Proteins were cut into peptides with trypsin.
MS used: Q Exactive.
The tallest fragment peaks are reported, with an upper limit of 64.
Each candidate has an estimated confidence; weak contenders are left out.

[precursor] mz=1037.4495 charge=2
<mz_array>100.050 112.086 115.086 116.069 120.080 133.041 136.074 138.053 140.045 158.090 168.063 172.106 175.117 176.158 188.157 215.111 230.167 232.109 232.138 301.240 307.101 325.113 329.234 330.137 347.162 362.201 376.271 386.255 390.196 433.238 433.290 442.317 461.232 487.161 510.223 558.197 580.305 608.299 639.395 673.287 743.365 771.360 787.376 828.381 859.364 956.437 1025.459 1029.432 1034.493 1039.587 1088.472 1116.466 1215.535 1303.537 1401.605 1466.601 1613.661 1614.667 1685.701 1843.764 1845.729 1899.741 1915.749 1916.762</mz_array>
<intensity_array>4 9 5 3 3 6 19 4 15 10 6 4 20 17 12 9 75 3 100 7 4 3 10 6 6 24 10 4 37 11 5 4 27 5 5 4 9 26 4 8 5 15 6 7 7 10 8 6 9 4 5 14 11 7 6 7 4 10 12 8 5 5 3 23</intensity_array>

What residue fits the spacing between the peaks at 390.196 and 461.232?
With a residue mass of 71.037, alanine (A) matches the gap of 71.036.

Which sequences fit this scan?
(+229.16)-C(+57.02)AFYGQC(+57.02)VWYYDGR
Posterior probability: 90%

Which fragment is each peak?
[(232.138, "y2"), (230.167, "whole tag"), (390.196, "b1"), (461.232, "b2"), (608.299, "b3"), (362.201, "a1"), (175.117, "y1"), (136.074, "immonium Y"), (771.360, "b4"), (1116.466, "b7"), (1215.535, "b8"), (433.238, "a2"), (956.437, "b6"), (158.090, "y1-NH3"), (580.305, "a3"), (215.111, "y2-NH3"), (112.086, "immonium R-NH3"), (673.287, "y5"), (859.364, "y6"), (828.381, "b5"), (1466.601, "y11"), (1303.537, "y10"), (1401.605, "b9"), (330.137, "y3-NH3"), (347.162, "y3"), (133.041, "immonium C(cam)"), (743.365, "a4"), (510.223, "y4"), (1088.472, "a7"), (1613.661, "y12"), (120.080, "immonium F")]

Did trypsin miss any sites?
None present.

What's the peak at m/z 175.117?
The peak at m/z 175.117 is assigned to y1, which represents the last residue (R), charge 1+.

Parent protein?
Kazal-like domain-containing protein (NEMVEDRAFT_v1g107530, A7S7E2), residues 216 to 229.